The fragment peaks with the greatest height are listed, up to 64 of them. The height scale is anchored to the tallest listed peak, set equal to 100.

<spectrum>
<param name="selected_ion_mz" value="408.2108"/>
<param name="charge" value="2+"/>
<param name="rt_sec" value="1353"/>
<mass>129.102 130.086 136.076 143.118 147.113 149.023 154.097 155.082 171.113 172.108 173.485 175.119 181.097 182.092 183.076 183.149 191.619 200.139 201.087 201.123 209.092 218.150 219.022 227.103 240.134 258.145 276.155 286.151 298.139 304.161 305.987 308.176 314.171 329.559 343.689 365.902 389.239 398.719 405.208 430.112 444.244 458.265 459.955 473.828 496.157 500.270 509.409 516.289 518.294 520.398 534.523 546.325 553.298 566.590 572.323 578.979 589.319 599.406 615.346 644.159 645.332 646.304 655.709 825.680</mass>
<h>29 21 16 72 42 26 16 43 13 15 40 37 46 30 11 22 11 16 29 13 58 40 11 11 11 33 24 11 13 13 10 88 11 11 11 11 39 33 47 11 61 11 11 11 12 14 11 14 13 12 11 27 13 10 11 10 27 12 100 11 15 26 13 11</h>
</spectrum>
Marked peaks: b2-H2O at 209.092 | y1 at 147.113 | y3 at 389.239 | y2-H2O at 258.145 | y1-H2O at 129.102 | y5 at 589.319 | y2 at 276.155 | y1-NH3 at 130.086 | y4-H2O at 500.270 | b3 at 298.139 | y6++ at 343.689 | b2 at 227.103
Top candidate: EPAELEK - firm
Formula: C35H58N8O14; Error: -0.2 ppm; Matched intensity: 21%; Cleavages seen: 6 of 6; Measured neutral mass: 814.407 Da; Residues the ladder does not order: none

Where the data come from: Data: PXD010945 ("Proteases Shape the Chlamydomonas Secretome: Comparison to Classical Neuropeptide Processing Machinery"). The analysed material came from Chlamydomonas reinhardtii. Sample details: material: soluble secretome of mating gametes; extract: SDS-PAGE gel slice, tryptic digest. Enzyme: trypsin. Spectra were acquired on Orbitrap Fusion.